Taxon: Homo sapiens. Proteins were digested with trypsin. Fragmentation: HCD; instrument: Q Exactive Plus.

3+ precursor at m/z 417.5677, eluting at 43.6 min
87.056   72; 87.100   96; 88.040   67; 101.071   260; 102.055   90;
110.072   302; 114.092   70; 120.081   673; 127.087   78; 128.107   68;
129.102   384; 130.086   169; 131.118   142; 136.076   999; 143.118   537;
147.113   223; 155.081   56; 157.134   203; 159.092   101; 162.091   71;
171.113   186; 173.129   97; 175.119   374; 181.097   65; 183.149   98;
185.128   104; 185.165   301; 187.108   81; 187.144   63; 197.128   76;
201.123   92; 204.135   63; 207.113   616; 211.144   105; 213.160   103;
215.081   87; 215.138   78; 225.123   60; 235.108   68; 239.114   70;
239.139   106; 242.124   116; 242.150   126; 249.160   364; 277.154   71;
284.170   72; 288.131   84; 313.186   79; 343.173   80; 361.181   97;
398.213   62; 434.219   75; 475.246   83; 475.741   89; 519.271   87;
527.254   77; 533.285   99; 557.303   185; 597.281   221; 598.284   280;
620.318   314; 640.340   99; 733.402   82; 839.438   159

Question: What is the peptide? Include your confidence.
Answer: VALQAQIENHK (99%)

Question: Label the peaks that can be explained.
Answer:
143.12 → a2
129.10 → y1-H2O
110.07 → imm. H
101.07 → imm. Q
147.11 → y1
171.11 → b2
130.09 → y1-NH3
839.44 → y7
640.34 → y5
102.06 → imm. E
475.74 → y8-NH3²⁺
475.25 → y8-H2O²⁺
527.25 → y4
87.06 → imm. N
284.17 → y2
398.21 → y3

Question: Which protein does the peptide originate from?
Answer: Nesprin-2 (SYNE2, Q8WXH0), residues 4770 to 4780.

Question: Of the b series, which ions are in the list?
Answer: b2.

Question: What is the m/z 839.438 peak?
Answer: The signal at m/z 839.438 is annotated y7: the last 7 residues (AQIENHK), charge 1+.

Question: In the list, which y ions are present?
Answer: y1, y2, y3, y4, y5 and y7.